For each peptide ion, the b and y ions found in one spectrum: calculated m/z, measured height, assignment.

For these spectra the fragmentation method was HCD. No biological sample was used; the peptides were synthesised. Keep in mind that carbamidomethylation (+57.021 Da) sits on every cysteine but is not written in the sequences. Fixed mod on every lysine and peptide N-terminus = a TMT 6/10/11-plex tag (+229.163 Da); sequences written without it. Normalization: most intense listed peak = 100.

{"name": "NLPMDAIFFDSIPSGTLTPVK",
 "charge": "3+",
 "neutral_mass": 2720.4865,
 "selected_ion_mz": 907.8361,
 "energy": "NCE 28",
 "ions": {"376.276": [12, "y1"],"457.297": [8, "b2"],"564.845": [46, "y9^2"],"572.397": [65, "y3"],"621.387": [3, "y10^2"],"673.445": [33, "y4"],"685.390": [3, "b4"],"786.529": [9, "y5"],"800.417": [10, "b5"],"871.455": [30, "b6"],"887.576": [4, "y6"],"944.598": [6, "y7"],"984.539": [55, "b7"],"1031.630": [4, "y8"],"1128.683": [100, "y9"],"1131.607": [19, "b8"],"1278.675": [3, "b9"],"1393.702": [3, "b10"],"1480.734": [5, "b11"],"1593.818": [7, "b12"]}}

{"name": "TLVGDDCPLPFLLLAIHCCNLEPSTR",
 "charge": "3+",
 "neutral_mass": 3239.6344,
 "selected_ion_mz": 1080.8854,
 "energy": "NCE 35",
 "ions": {"175.119": [6, "y1"],"331.218": [8, "b1"],"363.199": [1, "y3"],"444.302": [14, "b2"],"460.251": [47, "y4"],"543.370": [24, "b3"],"589.294": [6, "y5"],"600.392": [4, "b4"],"637.274": [17, "y10^2"],"693.816": [3, "y11^2"],"702.378": [3, "y6"],"715.419": [19, "b5"],"729.335": [4, "y12^2"],"785.877": [3, "y13^2"],"816.421": [5, "y7"],"830.446": [35, "b6"],"842.419": [3, "y14^2"],"898.961": [1, "y15^2"],"976.452": [14, "y8"],"990.476": [67, "b7"],"1021.022": [9, "y17^2"],"1087.529": [8, "b8"],"1136.482": [41, "y9"],"1200.613": [100, "b9"],"1270.139": [2, "b20^2"],"1273.541": [58, "y10"],"1326.681": [2, "b21^2"],"1386.625": [26, "y11"],"1391.202": [3, "b22^2"],"1444.734": [10, "b11"],"1457.662": [37, "y12"],"1557.818": [7, "b12"],"1570.746": [21, "y13"],"1670.902": [4, "b13"],"1683.831": [12, "y14"],"1783.987": [3, "b14"],"1796.915": [4, "y15"],"1855.024": [3, "b15"],"1943.983": [3, "y16"]}}

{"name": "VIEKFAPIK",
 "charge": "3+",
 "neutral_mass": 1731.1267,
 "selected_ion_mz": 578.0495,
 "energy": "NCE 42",
 "ions": {"329.239": [55, "b1"],"376.276": [72, "y1"],"442.323": [24, "b2"],"464.815": [76, "b4^2"],"489.360": [11, "y2"],"538.349": [37, "b5^2"],"571.365": [26, "b3"],"573.868": [44, "b6^2"],"581.392": [16, "y6^2"],"586.413": [100, "y3"],"622.394": [6, "b7^2"],"645.913": [9, "y7^2"],"657.450": [33, "y4"],"678.936": [8, "b8^2"],"702.455": [24, "y8^2"],"804.518": [19, "y5"],"928.623": [10, "b4"],"1075.692": [4, "b5"],"1146.729": [4, "b6"],"1356.865": [2, "b8"]}}

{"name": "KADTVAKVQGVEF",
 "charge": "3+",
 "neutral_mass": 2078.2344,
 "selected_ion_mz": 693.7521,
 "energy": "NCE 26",
 "ions": {"166.086": [6, "y1"],"294.218": [4, "b1^2"],"295.129": [8, "y2"],"329.736": [4, "b2^2"],"387.250": [100, "b3^2"],"437.774": [12, "b4^2"],"451.219": [4, "y4"],"487.308": [21, "b5^2"],"522.826": [12, "b6^2"],"579.277": [6, "y5"],"678.346": [4, "y6"],"701.455": [33, "b7^2"],"750.990": [29, "b8^2"],"773.492": [2, "b3"],"815.019": [27, "b9^2"],"843.529": [13, "b10^2"],"893.064": [23, "b11^2"],"973.608": [2, "b5"],"1035.604": [4, "y7"],"1106.641": [8, "y8"],"1306.757": [15, "y10"]}}

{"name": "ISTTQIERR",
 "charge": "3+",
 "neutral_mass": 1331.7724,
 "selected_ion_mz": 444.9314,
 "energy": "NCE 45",
 "ions": {"166.114": [25, "y2^2"],"175.119": [100, "y1"],"230.635": [1, "y3^2"],"331.220": [6, "y2"],"343.254": [57, "b1"],"351.206": [1, "y5^2"],"401.730": [2, "y6^2"],"430.286": [53, "b2"],"452.254": [1, "y7^2"],"460.263": [4, "y3"],"495.770": [4, "y8^2"],"531.334": [25, "b3"],"573.347": [3, "y4"],"632.382": [8, "b4"],"701.405": [2, "y5"],"760.440": [7, "b5"],"802.453": [1, "y6"],"990.533": [2, "y8"]}}

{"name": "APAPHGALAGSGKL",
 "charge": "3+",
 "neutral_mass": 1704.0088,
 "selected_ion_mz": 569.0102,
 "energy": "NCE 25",
 "ions": {"301.207": [2, "b1"],"352.208": [23, "b5^2"],"380.719": [35, "b6^2"],"416.237": [86, "b7^2"],"437.782": [1, "y7^2"],"469.297": [11, "b3"],"472.779": [100, "b8^2"],"489.360": [4, "y2"],"501.811": [2, "y9^2"],"508.298": [84, "b9^2"],"536.809": [23, "b10^2"],"546.381": [19, "y3"],"566.350": [6, "b4"],"580.325": [16, "b11^2"],"608.835": [4, "b12^2"],"618.867": [2, "y11^2"],"633.413": [15, "y4"],"690.435": [68, "y5"],"702.912": [1, "y13^2"],"703.409": [9, "b5"],"761.472": [48, "y6"],"874.556": [16, "y7"],"945.593": [5, "y8"],"1002.615": [12, "y9"]}}

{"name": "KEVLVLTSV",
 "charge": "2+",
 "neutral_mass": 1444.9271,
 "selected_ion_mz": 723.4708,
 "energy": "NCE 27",
 "ions": {"205.118": [8, "y2"],"306.166": [8, "y3"],"419.250": [3, "y4"],"464.815": [15, "b4^2"],"514.349": [58, "b5^2"],"518.318": [1, "y5"],"570.891": [95, "b6^2"],"587.428": [1, "b1"],"621.415": [100, "b7^2"],"664.931": [40, "b8^2"],"716.471": [2, "b2"],"815.539": [2, "b3"],"928.623": [4, "b4"],"1027.692": [8, "b5"],"1140.776": [7, "b6"],"1241.823": [2, "b7"]}}

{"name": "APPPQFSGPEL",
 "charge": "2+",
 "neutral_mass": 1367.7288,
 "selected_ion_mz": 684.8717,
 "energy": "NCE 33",
 "ions": {"132.102": [2, "y1"],"261.145": [6, "y2"],"301.207": [49, "b1"],"358.197": [100, "y3"],"398.260": [27, "b2"],"415.219": [33, "y4"],"495.313": [5, "b3"],"502.251": [13, "y5"],"649.319": [6, "y6"],"720.424": [53, "b5"],"867.493": [36, "b6"],"954.525": [33, "b7"],"971.483": [3, "y9"],"1011.546": [45, "b8"],"1068.536": [8, "y10"]}}